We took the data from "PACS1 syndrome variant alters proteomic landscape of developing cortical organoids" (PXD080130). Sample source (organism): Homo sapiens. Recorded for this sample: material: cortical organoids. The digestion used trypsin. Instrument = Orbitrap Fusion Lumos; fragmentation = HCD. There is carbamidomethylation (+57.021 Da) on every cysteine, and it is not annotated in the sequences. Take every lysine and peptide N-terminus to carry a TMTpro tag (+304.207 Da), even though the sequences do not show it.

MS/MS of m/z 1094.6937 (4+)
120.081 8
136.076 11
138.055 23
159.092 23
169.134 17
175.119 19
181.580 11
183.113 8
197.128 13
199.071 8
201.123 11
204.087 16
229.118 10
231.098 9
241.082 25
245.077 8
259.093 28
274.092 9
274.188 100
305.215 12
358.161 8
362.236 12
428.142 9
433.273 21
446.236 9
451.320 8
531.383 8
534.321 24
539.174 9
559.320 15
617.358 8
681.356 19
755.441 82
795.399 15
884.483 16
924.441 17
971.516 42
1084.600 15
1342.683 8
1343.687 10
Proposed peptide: GATM[Oxidation]NEDS[Phospho]NEEEEES[Phospho]ENDWEEVEELSEPVLGDVR
Assignment confidence: very likely
Error: +2.0 ppm
Explained intensity: 83%
Cleavages seen: 15 of 33
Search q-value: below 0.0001
From protein: DNA repair protein complementing XP-C cells (XPC, Q01831)
Organism: Homo sapiens
Peaks accounted for:
ion	m/z
y1	175.119
y2	274.188
y4	446.236
y5	559.320
y7	755.441
y8	884.483
y9	971.516
y10	1084.600
y12	1342.683
b1	362.236
b2	433.273
b3	534.321
b4	681.356
b5	795.399
b6	924.441
b4-CH4SO	617.358
internal PV-CO	169.134
internal LS-H2O	183.113
internal PV	197.128
internal LS	201.123
internal EV	229.118
internal EE-CO	231.098
internal EE-H2O	241.082
internal ED	245.077
internal EE	259.093
internal EEV	358.161
W immonium	159.092
cleaved tag	305.215
y12 isotope	1343.687